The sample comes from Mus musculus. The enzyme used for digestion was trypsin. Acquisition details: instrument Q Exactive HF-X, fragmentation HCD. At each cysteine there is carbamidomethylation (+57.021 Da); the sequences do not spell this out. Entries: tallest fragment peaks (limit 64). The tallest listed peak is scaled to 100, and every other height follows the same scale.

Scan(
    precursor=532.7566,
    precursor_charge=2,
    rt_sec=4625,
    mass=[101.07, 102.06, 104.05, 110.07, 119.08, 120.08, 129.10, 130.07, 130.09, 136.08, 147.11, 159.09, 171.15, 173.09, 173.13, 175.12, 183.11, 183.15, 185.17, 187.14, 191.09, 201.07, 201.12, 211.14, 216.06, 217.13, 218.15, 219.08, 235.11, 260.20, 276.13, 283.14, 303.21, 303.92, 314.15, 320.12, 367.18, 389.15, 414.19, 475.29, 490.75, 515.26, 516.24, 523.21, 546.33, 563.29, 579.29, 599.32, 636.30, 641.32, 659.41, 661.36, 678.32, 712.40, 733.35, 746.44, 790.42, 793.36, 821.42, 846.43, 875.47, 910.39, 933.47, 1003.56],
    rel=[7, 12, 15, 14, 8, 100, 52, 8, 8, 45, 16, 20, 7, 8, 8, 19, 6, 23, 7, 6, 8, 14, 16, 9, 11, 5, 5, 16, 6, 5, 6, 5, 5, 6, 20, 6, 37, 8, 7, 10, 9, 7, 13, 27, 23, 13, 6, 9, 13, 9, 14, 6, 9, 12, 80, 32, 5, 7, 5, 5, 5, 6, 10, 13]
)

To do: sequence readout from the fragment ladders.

The uncharged mass of the precursor at m/z 532.7566 (2+) is 1063.499 Da.

Here is the y series, read from the C-terminus and starting from water plus a proton (19.018):
y1 175.12: +156.10 = R
y(n) 523.21: +348.09 = a stretch of undetermined residues
y(n) 636.30: +113.09 = L/I
y(n) 733.35: +97.05 = P
y(n) 846.43: +113.08 = L/I
y(n) 933.47: +87.04 = S
Last y ion to MH+: 131.04 = M

The b series is read from the N-terminus and starts from a proton (1.007):
b2 219.08: +218.07 = maybe A + M(+15.99), or M + S; order not shown
b(n) 599.32: +380.24 = a stretch of undetermined residues
What is left from the last b ion to MH+ less water: 447.18 = a stretch of undetermined residues

b 599.32 plus y 523.21 differs from the neutral mass plus two protons by 57.02 = G
b 599.32 plus y 175.12 differs from the neutral mass plus two protons by 291.07 = maybe C(+57.02) + M; order not shown

From these steps alone: MSLPLG<291.07>R. Each L may be isoleucine.

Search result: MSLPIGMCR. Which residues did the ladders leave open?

Gap 291.07 -> MC(+57.02) (291.071)
Whole peptide: calculated 1063.498 Da, measured 1063.499.

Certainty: 99%
Labelled peaks: {"175.12": "y1 +R", "523.21": "y4 +GMC", "636.30": "y5 +I", "733.35": "y6 +P", "367.18": "y6++", "846.43": "y7 +L", "933.47": "y8 +S", "219.08": "b2 +MS", "599.32": "b6", "201.07": "b2-H2O", "314.15": "b3-H2O", "191.09": "a2", "104.05": "immonium M"}